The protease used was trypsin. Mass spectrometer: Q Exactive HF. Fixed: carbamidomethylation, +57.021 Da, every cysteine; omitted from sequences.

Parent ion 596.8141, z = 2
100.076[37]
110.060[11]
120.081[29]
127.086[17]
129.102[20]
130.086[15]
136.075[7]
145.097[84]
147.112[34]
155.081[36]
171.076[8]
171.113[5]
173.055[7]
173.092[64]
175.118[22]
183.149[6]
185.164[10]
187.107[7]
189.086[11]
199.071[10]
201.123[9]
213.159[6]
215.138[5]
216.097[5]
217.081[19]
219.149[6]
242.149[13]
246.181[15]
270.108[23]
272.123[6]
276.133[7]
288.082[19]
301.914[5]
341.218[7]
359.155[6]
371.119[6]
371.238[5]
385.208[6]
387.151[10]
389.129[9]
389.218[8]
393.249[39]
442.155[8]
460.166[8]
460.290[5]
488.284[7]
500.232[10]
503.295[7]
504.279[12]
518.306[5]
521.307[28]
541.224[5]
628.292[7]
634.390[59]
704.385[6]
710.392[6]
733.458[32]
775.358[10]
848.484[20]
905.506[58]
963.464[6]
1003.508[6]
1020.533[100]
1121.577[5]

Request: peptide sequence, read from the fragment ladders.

The neutral mass of the precursor (m/z 596.8141, 2+) is 1191.614 Da.

y ladder (C-terminus first), start = water + proton (19.018):
y1 147.112: +128.094 = K
y2 246.181: +99.069 = V
y3 393.249: +147.068 = F
y4 521.307: +128.058 = Q
y5 634.390: +113.083 = L/I
y6 733.458: +99.068 = V
y7 848.484: +115.026 = D
y8 905.506: +57.022 = G
y9 1020.533: +115.027 = D
y10 1121.577: +101.044 = T
Last y -> MH+ (whole peptide): 71.04 = A

b ions, from the N-terminus, starting at a proton (1.007):
b2 173.092: +172.085 = a gap (could be A + T, in either order)
b(n) 460.166: +287.074 = a gap of unknown composition

Match = ATDGDVLQFVK, mass (calc.) = 1191.614 Da. The ladders do not distinguish L from I.

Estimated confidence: very high
Assigned peaks:
y1 +K 147.112
y2 +V 246.181
y3 +F 393.249
y4 +Q 521.307
y5 +L 634.390
y6 +V 733.458
y7 +D 848.484
y8 +G 905.506
y9 +D 1020.533
y10 +T 1121.577
b2 +AT 173.092
b5 +DGD 460.166
y1-H2O 129.102
y1-NH3 130.086
y4-H2O 503.295
y4-NH3 504.279
y9-NH3 1003.508
b2-H2O 155.081
b3-H2O 270.108
b5-H2O 442.155
b6-H2O 541.224
a2 145.097
int(DG) 173.055
int(VL-CO) 185.164
int(TD-CO) 189.086
int(TD-H2O) 199.071
int(VL) 213.159
int(TD) 217.081
int(LQ) 242.149
int(GDV) 272.123
int(QF) 276.133
int(DGD) 288.082
int(VLQ) 341.218
int(GDVL) 385.208
int(DGDV) 387.151
int(TDGD) 389.129
int(LQF) 389.218
int(VLQF) 488.284
Imm-F 120.081